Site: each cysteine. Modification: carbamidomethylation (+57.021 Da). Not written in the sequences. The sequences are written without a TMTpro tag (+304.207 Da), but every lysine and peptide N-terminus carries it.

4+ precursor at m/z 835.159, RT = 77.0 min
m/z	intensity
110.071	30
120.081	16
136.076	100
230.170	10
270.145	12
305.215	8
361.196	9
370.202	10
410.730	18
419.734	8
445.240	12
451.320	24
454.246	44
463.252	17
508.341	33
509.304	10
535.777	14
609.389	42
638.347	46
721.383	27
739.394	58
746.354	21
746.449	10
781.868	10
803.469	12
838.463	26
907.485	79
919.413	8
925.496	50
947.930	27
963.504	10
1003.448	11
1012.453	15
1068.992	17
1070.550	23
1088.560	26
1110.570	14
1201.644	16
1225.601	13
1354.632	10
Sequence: GFETVSYLLEGGSMAHEDFCGHTGK (99%)
Molecular formula: C134[13C]14H223N33[15N]4O46S2
Share of listed intensity explained: 85%
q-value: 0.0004
Protein's organism: Homo sapiens
Precursor neutral mass: 3336.607 Da
Order taken from the database: G1-F2, G12-M14
Fragment ions:
110.071	30	imm(H)
120.081	16	imm(F)
136.076	100	imm(Y)
230.170	10	?
270.145	12	?
305.215	8	intact tag
361.196	9	?
370.202	10	?
410.730	18	?
419.734	8	?
445.240	12	?
451.320	24	y1
454.246	44	?
463.252	17	VSYL internal
508.341	33	y2
509.304	10	b2
535.777	14	?
609.389	42	y3
638.347	46	b3
721.383	27	b4-H2O
739.394	58	b4
746.354	21	y10(2+)
746.449	10	y4
781.868	10	y11(2+)
803.469	12	y5
838.463	26	b5
907.485	79	b6-H2O
919.413	8	y14(2+)
925.496	50	b6
947.930	27	y15(2+)
963.504	10	y6
1003.448	11	y16-H2O(2+)
1012.453	15	y16(2+)
1068.992	17	y17(2+)
1070.550	23	b7-H2O
1088.560	26	b7
1110.570	14	y7
1201.644	16	b8
1225.601	13	y8
1354.632	10	y9

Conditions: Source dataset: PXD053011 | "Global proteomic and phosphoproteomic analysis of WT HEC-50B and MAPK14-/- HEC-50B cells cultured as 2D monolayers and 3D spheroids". The sample analysed here came from Homo sapiens. Recorded for this sample: strain: HEC-50B; material: cells; time: 12 days culture; extract: phosphopeptides (Fe-NTA enrichment); mixed conditions: wild type and MAPK14 knockout, 2D monolayer and 3D spheroid; fraction: 2. Protease: trypsin. Instrument = Orbitrap Exploris 480; fragmentation = HCD.